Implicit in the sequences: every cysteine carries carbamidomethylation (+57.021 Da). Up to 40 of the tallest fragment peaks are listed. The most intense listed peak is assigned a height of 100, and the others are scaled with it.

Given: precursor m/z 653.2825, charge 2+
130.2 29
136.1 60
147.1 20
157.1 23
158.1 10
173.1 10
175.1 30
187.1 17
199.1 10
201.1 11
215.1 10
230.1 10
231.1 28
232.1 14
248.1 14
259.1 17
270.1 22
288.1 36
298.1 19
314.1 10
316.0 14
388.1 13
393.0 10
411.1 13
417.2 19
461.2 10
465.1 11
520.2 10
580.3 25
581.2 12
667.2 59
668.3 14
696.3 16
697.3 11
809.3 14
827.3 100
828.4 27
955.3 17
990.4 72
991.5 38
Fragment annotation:
175.1	y1 +R
417.2	y3 +LE
580.3	y4 +Y
667.2	y5 +S
827.3	y6 +C
990.4	y7 +Y
316.0	b2 +EW
157.1	y1-H2O
809.3	y6-H2O
298.1	b2-H2O
461.2	b3-H2O
288.1	a2
136.1	immonium Y
581.2	y4+i
668.3	y5+i
828.4	y6+i
991.5	y7+i
Proposed sequence: EWYCSYLER
Assignment confidence: 99%
Chemical formula: C59H80N14O18S
Bond coverage: 6 of 8
Organism: Trichodesmium erythraeum

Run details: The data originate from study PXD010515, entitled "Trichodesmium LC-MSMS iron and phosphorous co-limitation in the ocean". The sample material stems from Trichodesmium erythraeum IMS101. The proteins had been digested by trypsin. Acquired on Orbitrap Fusion. Expect fragment mass errors of up to 0.5 m/z.